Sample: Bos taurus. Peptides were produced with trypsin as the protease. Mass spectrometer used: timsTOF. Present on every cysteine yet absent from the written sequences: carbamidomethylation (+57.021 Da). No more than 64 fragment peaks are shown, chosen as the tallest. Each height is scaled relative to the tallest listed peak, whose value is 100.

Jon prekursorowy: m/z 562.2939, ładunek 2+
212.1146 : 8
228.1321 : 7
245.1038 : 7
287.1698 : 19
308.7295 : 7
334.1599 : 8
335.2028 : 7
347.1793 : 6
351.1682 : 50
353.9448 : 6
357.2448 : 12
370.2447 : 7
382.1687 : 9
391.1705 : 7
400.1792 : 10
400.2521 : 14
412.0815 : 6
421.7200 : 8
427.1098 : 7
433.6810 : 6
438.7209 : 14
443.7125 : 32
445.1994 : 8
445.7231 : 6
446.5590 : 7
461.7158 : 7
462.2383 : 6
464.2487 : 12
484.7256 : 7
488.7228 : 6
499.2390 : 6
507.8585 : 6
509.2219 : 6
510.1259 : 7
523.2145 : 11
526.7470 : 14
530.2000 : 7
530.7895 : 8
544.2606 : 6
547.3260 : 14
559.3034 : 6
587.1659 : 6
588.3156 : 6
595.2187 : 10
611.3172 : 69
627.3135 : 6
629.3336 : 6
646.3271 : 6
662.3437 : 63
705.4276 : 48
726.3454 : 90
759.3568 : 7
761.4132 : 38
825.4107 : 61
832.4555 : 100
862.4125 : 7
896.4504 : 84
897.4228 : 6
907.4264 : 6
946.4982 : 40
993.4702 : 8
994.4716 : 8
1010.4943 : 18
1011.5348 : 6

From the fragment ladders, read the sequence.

The precursor m/z of 562.2939 at charge 2+ translates to a neutral mass of 1122.573 Da.

y ions: C-terminus first, starting mass water plus a proton (19.018):
y(n) 351.1682: +332.1504 = an open gap
y(n) 464.2487: +113.0805 = L/I
y(n) 611.3172: +147.0685 = F
y(n) 726.3454: +115.0282 = D
y(n) 825.4107: +99.0653 = V
y(n) 896.4504: +71.0397 = A
y(n) 1010.4943: +114.0439 = N
Last y ion to MH+: 113.09 = L/I

Result: LNAVDFL{332.1504}, incomplete where a mass is shown. Mass does not tell L from I, so L stands for either.

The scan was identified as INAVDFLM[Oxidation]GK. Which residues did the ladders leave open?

M[Oxidation]GK accounts for the 332.1504 gap (calc. 332.152).
Peptide mass: 1122.574 Da (calculated).

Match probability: 99%
Peak assignments: 228.1321 b2+; 287.1698 y3-CH4SO+; 351.1682 y3+; 400.1792 internal NAVD; 400.2521 y4-CH4SO+; 464.2487 y4+; 611.3172 y5+; 662.3437 y6-CH4SO+; 726.3454 y6+; 761.4132 y7-CH4SO+; 825.4107 y7+; 832.4555 y8-CH4SO+; 896.4504 y8+; 946.4982 y9-CH4SO+; 993.4702 y9-NH3+; 994.4716 y9-NH3+ isotope; 1010.4943 y9+